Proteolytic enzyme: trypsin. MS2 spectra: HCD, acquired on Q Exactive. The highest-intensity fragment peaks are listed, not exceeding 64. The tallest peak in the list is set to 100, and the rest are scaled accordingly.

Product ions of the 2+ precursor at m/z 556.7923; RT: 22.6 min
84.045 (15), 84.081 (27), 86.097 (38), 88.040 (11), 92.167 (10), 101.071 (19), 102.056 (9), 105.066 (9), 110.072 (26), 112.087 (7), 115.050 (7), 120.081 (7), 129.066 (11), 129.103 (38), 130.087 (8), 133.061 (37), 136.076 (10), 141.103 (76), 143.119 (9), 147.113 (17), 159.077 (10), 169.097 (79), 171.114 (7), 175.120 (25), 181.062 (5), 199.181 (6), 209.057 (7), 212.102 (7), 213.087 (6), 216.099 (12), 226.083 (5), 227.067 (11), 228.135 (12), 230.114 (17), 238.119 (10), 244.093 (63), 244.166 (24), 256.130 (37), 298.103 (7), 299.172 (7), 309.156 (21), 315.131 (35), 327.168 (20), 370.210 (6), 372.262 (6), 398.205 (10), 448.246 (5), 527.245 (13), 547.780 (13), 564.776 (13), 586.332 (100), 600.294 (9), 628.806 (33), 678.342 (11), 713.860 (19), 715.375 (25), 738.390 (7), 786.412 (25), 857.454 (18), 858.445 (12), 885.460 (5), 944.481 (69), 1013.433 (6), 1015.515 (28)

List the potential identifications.
PASAAEPGGSLR - firm

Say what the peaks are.
E-H2O immonium 84.05
L/I immonium 86.10
E immonium 102.06
R-NH3 immonium 112.09
internal-GG 115.05
a2+ 141.10
internal-AS 159.08
b2+ 169.10
y1+ 175.12
internal-PGG 212.10
a3+ 228.14
internal-ASA 230.11
b3-H2O+ 238.12
b3+ 256.13
a4+ 299.17
b4-H2O+ 309.16
b4+ 327.17
a5+ 370.21
b5+ 398.21
b6+ 527.25
precursor-H2O++ 547.78
y6+ 586.33
y7+ 715.38
y8+ 786.41
y9+ 857.45
y10+ 944.48
y11+ 1015.52